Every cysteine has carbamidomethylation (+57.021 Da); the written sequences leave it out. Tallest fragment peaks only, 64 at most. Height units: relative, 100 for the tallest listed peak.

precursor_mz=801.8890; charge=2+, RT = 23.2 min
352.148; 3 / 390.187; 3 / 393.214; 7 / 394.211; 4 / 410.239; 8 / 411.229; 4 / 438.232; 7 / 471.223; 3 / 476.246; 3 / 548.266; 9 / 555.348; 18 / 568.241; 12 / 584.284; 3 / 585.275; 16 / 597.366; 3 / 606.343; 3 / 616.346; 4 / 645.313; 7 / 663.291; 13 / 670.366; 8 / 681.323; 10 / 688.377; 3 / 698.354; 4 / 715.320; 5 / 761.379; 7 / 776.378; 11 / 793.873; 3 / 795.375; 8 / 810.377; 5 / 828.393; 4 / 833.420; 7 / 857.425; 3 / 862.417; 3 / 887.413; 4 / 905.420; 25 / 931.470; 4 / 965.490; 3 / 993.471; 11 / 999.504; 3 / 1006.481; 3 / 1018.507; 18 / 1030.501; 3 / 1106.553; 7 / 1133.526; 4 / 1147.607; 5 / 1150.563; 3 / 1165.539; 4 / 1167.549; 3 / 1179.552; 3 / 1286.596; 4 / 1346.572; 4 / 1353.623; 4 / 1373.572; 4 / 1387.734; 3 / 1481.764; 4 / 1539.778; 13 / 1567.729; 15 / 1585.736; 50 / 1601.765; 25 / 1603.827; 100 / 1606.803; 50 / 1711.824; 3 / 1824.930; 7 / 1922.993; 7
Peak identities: 548.266 (y5) | 663.291 (y6) | 776.378 (y7) | 905.420 (y8) | 1018.507 (y9) | 1165.539 (y10) | 438.232 (b4) | 585.275 (b5) | 698.354 (b6) | 887.413 (y8-H2O) | 568.241 (b5-NH3) | 681.323 (b6-NH3) | 810.377 (b7-NH3) | 410.239 (a4)
Sequence: LD(-h2o)NLM(ox)LELDGTENK, probability 35%

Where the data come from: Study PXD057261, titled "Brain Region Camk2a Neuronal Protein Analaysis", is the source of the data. The sample was sourced from Mus musculus. The sample: extract: BONCAT-labelled protein enrichment (DBCO beads). The protein sample was treated with trypsin for digestion. Mass spectrometer: timsTOF Pro.